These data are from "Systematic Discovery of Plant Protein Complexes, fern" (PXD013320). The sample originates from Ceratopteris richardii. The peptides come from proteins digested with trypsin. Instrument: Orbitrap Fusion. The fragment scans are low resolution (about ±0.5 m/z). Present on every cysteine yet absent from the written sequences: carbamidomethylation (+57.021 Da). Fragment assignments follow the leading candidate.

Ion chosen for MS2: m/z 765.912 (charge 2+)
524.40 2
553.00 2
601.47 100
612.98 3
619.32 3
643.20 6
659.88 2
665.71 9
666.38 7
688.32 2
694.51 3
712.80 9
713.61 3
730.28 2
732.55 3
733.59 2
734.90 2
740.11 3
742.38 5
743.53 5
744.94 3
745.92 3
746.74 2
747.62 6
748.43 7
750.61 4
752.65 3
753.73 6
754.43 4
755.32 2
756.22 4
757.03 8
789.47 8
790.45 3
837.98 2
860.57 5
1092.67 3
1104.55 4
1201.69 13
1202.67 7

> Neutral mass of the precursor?
Result 1529.809 Da; calc: (m/z − 1.00728) × 2.

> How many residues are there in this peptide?
Residues: 15.

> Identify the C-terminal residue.
Lysine (K).

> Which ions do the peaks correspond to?
  619.32 y6
  732.55 y7 +L
  789.47 y8 +G
  860.57 y9 +A
  1104.55 y11 +PF
  1201.69 y12 +P
  601.47 y12^2
  665.71 y13^2 +E
  524.40 b5
  742.38 b7 +FA
  790.45 y8+i
  1202.67 y12+i

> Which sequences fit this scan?
SIEPPFAGLSTNGLK (confidence 99%)

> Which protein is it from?
Strictosidine synthase conserved region domain-containing protein (KP509_19G001500, A0A8T2SKL4), residues 90 to 104.

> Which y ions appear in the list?
y6, y7, y8, y9, y11, y12 and y13.

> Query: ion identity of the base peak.
The peak at m/z 601.47 comes from y12^2, that is, the last 12 residues (PPFAGLSTNGLK), charge 2+.